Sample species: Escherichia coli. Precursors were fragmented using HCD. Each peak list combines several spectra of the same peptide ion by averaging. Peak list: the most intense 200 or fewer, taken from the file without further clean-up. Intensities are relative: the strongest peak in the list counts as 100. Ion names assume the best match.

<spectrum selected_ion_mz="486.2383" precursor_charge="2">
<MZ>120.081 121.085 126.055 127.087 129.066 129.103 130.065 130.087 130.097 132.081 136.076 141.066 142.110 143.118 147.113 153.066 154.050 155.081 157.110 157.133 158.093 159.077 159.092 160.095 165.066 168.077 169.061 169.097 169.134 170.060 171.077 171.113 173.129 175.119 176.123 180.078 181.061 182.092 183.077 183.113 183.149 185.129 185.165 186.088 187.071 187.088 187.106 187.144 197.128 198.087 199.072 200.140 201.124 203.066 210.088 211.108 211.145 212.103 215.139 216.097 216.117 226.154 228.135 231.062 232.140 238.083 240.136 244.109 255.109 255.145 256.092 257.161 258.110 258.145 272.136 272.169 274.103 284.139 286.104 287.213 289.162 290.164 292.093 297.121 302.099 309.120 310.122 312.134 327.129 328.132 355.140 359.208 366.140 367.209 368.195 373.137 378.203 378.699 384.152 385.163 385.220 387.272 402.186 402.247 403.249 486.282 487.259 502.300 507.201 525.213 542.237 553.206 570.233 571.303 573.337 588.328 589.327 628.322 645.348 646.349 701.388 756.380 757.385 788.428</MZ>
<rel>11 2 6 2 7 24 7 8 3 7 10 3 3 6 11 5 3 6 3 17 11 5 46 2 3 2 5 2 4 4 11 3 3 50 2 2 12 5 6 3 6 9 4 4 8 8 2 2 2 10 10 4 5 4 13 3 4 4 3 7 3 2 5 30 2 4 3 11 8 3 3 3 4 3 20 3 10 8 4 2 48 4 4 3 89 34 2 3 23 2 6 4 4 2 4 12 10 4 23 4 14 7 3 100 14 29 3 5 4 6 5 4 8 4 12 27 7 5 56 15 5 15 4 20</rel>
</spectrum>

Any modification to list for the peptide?
Reportable modification: yes; cyclisation to pyroglutamate on E1.

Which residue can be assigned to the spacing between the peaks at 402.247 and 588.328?
Observed difference: 186.081. Matching residue: tryptophan (W). Residue mass: 186.079.

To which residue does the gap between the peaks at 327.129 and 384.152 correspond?
The two peaks differ by 57.023; this matches glycine (G), residue mass 57.021.

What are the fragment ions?
175.119 [y1]; 289.162 [y2]; 402.247 [y3]; 588.328 [y4]; 645.348 [y5]; 199.072 [b2]; 327.129 [b3]; 384.152 [b4]; 570.233 [b5]; 157.110 [y1-H2O]; 158.093 [y1-NH3]; 272.136 [y2-NH3]; 385.220 [y3-NH3]; 571.303 [y4-NH3]; 628.322 [y5-NH3]; 756.380 [y6-NH3]; 181.061 [b2-H2O]; 309.120 [b3-H2O]; 366.140 [b4-H2O]; 553.206 [b5-NH3]; 171.077 [a2]; 542.237 [a5]; 186.088 [QG internal]; 198.087 [SQ-H2O internal]; 200.140 [LN-CO internal]; 216.097 [SQ internal]; 216.117 [GW-CO internal]; 228.135 [LN internal]; 244.109 [GW internal]; 159.092 [immonium W]; 160.095 [immonium W 13C]; 176.123 [y1 13C]; 290.164 [y2 13C]; 310.122 [b3-H2O 13C]; 328.132 [b3 13C]; 403.249 [y3 13C]; 589.327 [y4 13C]; 646.349 [y5 13C]; 757.385 [y6-NH3 13C]

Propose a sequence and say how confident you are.
E[Glu->pyro-Glu]SQGWLNR
Probability correct: 99%

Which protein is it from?
TraT complement resistance protein (traT, P13979), residues 109 to 116.

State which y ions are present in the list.
y1, y2, y3, y4 and y5.

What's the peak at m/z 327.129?
The peak at m/z 327.129 comes from b3, that is, the first 3 residues (ESQ), charge 1+.

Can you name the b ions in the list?
b2, b3, b4 and b5.